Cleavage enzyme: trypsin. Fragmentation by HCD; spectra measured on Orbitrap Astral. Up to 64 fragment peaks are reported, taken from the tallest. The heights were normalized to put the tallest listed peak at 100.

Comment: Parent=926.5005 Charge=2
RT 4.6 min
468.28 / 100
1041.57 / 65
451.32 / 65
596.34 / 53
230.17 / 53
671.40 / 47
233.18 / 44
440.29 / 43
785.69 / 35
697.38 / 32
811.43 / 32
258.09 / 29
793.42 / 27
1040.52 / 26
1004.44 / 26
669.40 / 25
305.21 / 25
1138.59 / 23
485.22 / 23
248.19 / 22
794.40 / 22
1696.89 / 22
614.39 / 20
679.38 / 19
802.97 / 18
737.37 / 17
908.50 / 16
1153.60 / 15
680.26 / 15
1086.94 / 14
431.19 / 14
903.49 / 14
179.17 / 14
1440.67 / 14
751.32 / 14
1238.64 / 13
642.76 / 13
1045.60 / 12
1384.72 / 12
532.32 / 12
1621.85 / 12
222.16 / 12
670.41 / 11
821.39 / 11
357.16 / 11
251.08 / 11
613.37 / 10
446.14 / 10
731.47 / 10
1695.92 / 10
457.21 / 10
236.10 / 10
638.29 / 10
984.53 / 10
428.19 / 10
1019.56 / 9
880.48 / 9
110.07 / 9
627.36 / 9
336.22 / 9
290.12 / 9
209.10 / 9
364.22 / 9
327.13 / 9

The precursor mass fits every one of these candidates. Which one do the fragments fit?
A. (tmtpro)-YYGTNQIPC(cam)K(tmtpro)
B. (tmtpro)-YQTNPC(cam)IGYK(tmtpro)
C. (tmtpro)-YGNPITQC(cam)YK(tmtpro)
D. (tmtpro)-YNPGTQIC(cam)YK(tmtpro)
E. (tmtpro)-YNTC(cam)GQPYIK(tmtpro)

Answer: B
Matches (b and y ions) = 3 for A, 10 for B, 5 for C, 6 for D and 3 for E.

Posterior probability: 0.99
Matched peaks: 258.09 -> internal-PC(cam); 305.21 -> intact tag; 440.29 -> a1; 451.32 -> y1; 468.28 -> b1; 596.34 -> b2; 614.39 -> y2; 669.40 -> a3; 671.40 -> y3; 679.38 -> b3-H2O; 697.38 -> b3; 793.42 -> b4-H2O; 794.40 -> b4-NH3; 811.43 -> b4; 1041.57 -> y6; 1138.59 -> y7-NH3; 1238.64 -> b8; 1384.72 -> y9